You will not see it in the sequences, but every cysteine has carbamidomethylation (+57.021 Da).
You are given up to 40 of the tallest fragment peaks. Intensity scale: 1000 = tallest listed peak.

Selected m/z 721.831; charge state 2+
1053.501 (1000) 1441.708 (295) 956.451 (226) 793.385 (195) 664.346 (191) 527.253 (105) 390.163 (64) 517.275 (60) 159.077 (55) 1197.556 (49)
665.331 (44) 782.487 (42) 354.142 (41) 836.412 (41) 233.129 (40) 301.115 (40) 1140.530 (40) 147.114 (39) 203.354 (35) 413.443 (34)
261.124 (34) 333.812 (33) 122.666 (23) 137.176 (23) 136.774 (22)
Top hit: ASSGSPYEFASSPR [99%]
Chemical formula: C62H91N17O23
Bond coverage: 8 of 13
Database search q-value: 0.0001
Order not shown by the fragments: A1-S2, A10-R14
Peak labels:
- 159.077: b2
- 233.129: int(PY-CO)
- 261.124: int(PY)
- 390.163: b5
- 517.275: y5
- 527.253: y9 2+
- 664.346: y6
- 793.385: y7
- 956.451: y8
- 1053.501: y9
- 1140.530: y10
- 1197.556: y11

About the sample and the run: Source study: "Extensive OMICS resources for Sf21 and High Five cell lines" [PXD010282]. Species listed for the study: Spodoptera frugiperda and Trichoplusia ni. Conditions of this sample: strain: High Five; material: cells; extract: tryptic peptides, high pH reversed-phase prefractionated; method: MaxQuant Andromeda peak list, HCD FTMS. Peptides were generated by digestion with trypsin. Processing: isotope clusters collapsed and converted to charge 1; other peaks left as measured.